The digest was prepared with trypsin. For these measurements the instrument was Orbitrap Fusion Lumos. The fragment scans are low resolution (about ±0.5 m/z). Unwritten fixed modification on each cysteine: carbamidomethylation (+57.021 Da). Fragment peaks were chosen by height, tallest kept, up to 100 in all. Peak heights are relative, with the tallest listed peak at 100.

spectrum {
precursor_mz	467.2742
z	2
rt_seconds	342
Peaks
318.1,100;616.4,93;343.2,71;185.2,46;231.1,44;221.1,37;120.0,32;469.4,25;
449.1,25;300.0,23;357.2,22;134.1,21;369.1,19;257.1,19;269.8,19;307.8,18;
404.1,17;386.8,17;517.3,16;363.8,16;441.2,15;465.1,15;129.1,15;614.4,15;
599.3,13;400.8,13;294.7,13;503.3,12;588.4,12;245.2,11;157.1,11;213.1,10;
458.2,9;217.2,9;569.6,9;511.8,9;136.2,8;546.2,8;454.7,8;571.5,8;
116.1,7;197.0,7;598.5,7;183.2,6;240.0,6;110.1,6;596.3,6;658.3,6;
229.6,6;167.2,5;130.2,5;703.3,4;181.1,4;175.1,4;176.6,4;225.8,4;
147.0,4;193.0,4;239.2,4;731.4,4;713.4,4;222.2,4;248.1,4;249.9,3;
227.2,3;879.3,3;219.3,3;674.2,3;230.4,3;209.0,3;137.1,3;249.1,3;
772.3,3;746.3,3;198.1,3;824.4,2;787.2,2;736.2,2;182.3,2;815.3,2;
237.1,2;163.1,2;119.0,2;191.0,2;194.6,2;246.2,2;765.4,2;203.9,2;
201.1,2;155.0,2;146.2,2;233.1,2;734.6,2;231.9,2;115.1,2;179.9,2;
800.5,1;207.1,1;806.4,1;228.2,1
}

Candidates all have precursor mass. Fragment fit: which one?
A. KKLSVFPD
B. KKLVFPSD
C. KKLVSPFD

B: KKLVFPSD.

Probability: 99%
Peak identities:
134.1: y1
221.1: y2
318.1: y3
465.1: y4
257.1: b2
469.4: b4
616.4: b5
713.4: b6
800.5: b7
400.8: b7^2
116.1: y1-H2O
546.2: y5-H2O
239.2: b2-H2O
598.5: b5-H2O
588.4: a5
458.2: precursor-H2O^2
120.0: immonium F